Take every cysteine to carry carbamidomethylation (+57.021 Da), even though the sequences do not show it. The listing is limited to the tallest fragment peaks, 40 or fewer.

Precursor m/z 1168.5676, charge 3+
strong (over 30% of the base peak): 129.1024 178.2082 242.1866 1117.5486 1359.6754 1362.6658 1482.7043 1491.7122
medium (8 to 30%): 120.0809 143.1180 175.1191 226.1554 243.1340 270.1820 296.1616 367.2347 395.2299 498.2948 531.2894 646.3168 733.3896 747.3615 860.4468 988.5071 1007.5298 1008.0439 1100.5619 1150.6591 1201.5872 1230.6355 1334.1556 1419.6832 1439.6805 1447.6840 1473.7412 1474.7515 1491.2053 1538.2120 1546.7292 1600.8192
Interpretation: (-18.01)-ELAVQSGNGTYSDADRGSIQIEIEQLTDEINR - near certain
Elemental formula: C146H235N43O57; Theoretical neutral mass: 3502.6812 Da; Precursor error: -0.1 ppm; Order taken from the database: E1-A3, G7-Y11, S12-D13, A14-D15, R16-I19, Q20-I21, E29-N31
Marked peaks: 175.1191: y1 | 243.1340: internal-IE | 296.1616: b3 | 367.2347: a4 | 395.2299: b4 | 531.2894: y4 | 646.3168: y5 | 747.3615: y6 | 860.4468: y7 | 988.5071: y8 | 1007.5298: y17++ | 1008.0439: y17++ isotope | 1100.5619: y19++ | 1117.5486: y9 | 1201.5872: y21++ | 1230.6355: y10 | 1359.6754: y11 | 1447.6840: y26++ | 1482.7043: y27-NH3++ | 1491.2053: y27++ | 1491.7122: y27++ isotope | 1546.7292: y28-NH3++ | 1600.8192: y13

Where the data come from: The biological source of the sample is Borreliella burgdorferi.